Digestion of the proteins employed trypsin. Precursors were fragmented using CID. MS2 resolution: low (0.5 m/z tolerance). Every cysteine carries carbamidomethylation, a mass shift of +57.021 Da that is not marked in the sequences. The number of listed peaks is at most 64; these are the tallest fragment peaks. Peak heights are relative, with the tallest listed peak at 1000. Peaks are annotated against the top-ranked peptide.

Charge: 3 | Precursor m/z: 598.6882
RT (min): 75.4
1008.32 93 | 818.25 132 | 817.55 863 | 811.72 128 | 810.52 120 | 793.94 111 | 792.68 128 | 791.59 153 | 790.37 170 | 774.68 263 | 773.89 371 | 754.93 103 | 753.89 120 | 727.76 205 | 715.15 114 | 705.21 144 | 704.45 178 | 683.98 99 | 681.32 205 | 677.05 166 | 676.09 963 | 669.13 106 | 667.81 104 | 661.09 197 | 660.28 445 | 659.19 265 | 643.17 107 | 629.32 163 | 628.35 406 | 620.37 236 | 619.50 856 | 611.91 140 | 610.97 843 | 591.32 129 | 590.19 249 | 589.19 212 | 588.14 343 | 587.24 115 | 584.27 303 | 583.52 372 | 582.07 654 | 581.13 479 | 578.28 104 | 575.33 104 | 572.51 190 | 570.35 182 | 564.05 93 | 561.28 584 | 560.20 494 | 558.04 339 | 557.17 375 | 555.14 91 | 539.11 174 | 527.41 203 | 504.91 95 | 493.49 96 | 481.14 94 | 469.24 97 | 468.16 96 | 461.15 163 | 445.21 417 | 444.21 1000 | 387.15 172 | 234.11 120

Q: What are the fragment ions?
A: 387.15 [y3]; 444.21 [y4]; 445.21 [y4 M+1]; 469.24 [b4]; 527.41 [b9^2]; 557.17 [y10^2 or y5]; 583.52 [b10^2]; 619.50 [b11^2]; 628.35 [y6]; 629.32 [y6 M+1]; 676.09 [b12^2]; 681.32 [b6]; 704.45 [b13^2]; 753.89 [b14^2]; 810.52 [b15^2 or b7]

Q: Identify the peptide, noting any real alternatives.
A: VIQQLVENEIALGVLR, 99%

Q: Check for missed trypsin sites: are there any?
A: Count: 0.

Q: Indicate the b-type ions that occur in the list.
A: b4, b6, b9, b10, b11, b12, b13 and b14.